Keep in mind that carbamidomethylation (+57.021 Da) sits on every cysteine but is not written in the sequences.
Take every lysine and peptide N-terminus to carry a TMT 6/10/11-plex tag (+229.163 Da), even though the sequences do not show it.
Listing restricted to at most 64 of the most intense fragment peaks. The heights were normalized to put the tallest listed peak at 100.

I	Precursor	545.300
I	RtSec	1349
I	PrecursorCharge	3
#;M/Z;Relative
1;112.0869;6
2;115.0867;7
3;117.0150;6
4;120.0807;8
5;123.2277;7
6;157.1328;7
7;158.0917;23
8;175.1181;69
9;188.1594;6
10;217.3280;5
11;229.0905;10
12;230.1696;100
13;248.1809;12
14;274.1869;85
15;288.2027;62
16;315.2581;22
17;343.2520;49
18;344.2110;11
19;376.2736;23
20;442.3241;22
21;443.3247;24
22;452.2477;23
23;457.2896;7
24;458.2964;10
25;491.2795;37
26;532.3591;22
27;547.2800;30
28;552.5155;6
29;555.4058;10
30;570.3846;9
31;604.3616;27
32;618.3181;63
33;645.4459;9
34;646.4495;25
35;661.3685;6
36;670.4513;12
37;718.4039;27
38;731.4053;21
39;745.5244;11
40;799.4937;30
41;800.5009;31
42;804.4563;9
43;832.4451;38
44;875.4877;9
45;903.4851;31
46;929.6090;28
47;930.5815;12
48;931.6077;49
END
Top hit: NFLGGNALAASDVR
Conf.: 0.99
Other candidates: n/a
Elemental formula: C68[13C]4H117N20[15N]O22; Bonds covered: 10 of 13; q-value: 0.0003; Protein: Translocation and assembly module TamB C-terminal domain-containing protein (D0Y83_04980, A0A5P6N9N8); Protein's organism: Qipengyuania flava
Ions assigned: [(112.0869, "immonium R-NH3"), (120.0807, "immonium F"), (158.0917, "y1-NH3"), (175.1181, "y1"), (229.0905, "int. GGN"), (230.1696, "intact tag"), (274.1869, "y2"), (344.2110, "b1"), (491.2795, "b2"), (547.2800, "y5"), (604.3616, "b3"), (618.3181, "y6"), (718.4039, "b5"), (731.4053, "y7"), (804.4563, "a6"), (832.4451, "b6"), (875.4877, "a7"), (903.4851, "b7")]

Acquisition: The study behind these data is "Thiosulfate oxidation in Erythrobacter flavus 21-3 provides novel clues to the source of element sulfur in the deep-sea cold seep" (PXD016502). The sample was taken from Qipengyuania flava. Sample details: strain: 21-3; genome: CP032228; material: cells; genotype: wild type; medium: 2216E marine broth in artificial seawater. The digest was prepared with trypsin. Instrument and fragmentation method: Q Exactive Plus, HCD.